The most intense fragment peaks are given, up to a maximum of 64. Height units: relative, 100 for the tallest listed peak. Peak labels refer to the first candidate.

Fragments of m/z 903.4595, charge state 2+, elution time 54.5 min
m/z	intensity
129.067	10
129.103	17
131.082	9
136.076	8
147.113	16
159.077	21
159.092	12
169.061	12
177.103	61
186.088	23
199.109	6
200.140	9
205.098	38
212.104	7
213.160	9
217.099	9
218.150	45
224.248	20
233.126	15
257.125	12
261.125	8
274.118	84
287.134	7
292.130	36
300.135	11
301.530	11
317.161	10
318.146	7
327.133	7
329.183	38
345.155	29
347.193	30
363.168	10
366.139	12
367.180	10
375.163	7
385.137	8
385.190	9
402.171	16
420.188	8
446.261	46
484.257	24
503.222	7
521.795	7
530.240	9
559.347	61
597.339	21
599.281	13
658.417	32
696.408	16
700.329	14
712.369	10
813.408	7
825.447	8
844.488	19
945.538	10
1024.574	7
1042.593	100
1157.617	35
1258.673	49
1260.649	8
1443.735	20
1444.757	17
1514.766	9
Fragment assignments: y1 +K at 147.113, y2 +A at 218.150, y3 +E at 347.193, y4 +V at 446.261, y5 +L at 559.347, y6 +V at 658.417, y7 +W at 844.488, y8 +T at 945.538, y9 +P at 1042.593, y9^2+ at 521.795, y10 +D at 1157.617, y11 +T at 1258.673, y13 +GQ at 1443.735, y14 +A at 1514.766, b2 +GF at 205.098, b3 +S at 292.130, b4 +A at 363.168, b5 +G at 420.188, y1-H2O at 129.103, y2-H2O at 200.140, y3-H2O at 329.183, y9-H2O at 1024.574, b3-H2O at 274.118, b4-H2O at 345.155, b5-H2O at 402.171, b6-H2O at 530.240, a2 at 177.103, internal-AG at 129.067, internal-SA-CO at 131.082, internal-SA at 159.077, internal-GQ at 186.088, internal-PT at 199.109, internal-VL at 213.160, internal-AGQ at 257.125, internal-GQT at 287.134, internal-PTW-H2O at 367.180, internal-PTW at 385.190, internal-PTWV at 484.257, internal-PTWVL at 597.339, internal-PTWVLV at 696.408, imm W at 159.092
Candidate: GFSAGQTDPTWVLVEAK
Posterior probability: 99%
PTMs: none
Elemental formula: C82H124N20O26
Bond coverage: 15 of 16
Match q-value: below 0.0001
Measured neutral mass: 1804.904 Da
Order not fixed by the main ion series: G1-F2

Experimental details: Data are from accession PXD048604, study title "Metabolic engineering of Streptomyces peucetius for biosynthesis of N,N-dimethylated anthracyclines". The sample was taken from Streptomyces peucetius subsp. caesius. The digest was prepared with trypsin. Mass spectrometer Q Exactive HF, fragmentation HCD.